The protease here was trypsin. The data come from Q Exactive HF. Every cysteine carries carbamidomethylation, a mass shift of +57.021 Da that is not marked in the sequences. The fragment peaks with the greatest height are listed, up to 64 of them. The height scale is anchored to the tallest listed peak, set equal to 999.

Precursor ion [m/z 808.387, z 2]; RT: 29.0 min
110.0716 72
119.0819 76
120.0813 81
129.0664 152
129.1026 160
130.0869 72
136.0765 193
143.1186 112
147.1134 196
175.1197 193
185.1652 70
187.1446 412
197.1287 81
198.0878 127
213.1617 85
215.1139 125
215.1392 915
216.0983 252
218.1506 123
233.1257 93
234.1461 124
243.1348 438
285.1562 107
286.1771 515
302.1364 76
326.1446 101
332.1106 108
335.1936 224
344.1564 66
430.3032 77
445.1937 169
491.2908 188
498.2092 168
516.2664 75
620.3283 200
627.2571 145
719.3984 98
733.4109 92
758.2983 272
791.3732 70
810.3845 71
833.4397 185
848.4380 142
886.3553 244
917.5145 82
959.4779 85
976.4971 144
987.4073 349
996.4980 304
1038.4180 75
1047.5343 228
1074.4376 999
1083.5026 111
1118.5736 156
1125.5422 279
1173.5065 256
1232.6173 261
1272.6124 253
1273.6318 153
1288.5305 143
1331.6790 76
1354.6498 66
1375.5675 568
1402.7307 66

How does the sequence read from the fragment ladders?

The neutral mass is 1614.759 Da for the 2+ precursor at m/z 808.387.

Start at 19.018 (water plus a proton) and follow the y series from the C-terminus:
y1 147.1134: +128.0956 = K
y2 234.1461: +87.0327 = S
y3 335.1936: +101.0475 = T
y ion 491.2908: +156.0972 = a gap that fits R, or G + V (order open)
y ion 620.3283: +129.0375 = E
y ion 719.3984: +99.0701 = V
y ion 833.4397: +114.0413 = N
y ion 996.4980: +163.0583 = Y
y ion 1125.5422: +129.0442 = E
y ion 1272.6124: +147.0702 = F
From the final y ion to the full peptide (MH+): 343.15 = a gap of unknown composition

b ladder, read from the N-terminal end, beginning with a proton (1.007):
b ion 129.0664: +128.0591 = a gap that fits Q, or A + G (order open)
b ion 216.0983: +87.0319 = S
b ion 344.1564: +128.0581 = Q

These singly charged ions give only part of the sequence: <gap 128.0591>SQFEYNVE<gap 156.0972>TSK.

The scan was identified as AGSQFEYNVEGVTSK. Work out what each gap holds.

128.0591 = AG (calculated 128.059)
156.0972 = GV (calculated 156.090)
The whole peptide comes to 1614.753 Da, against 1614.759 measured.

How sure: near certain
Fragment ions: {"147.1134": "y1", "234.1461": "y2", "335.1936": "y3", "491.2908": "y5", "620.3283": "y6", "719.3984": "y7", "833.4397": "y8", "996.4980": "y9", "1125.5422": "y10", "1272.6124": "y11", "129.0664": "b2", "216.0983": "b3", "344.1564": "b4", "129.1026": "y1-H2O", "130.0869": "y1-NH3", "198.0878": "b3-H2O", "326.1446": "b4-H2O", "120.0813": "immonium F", "136.0765": "immonium Y"}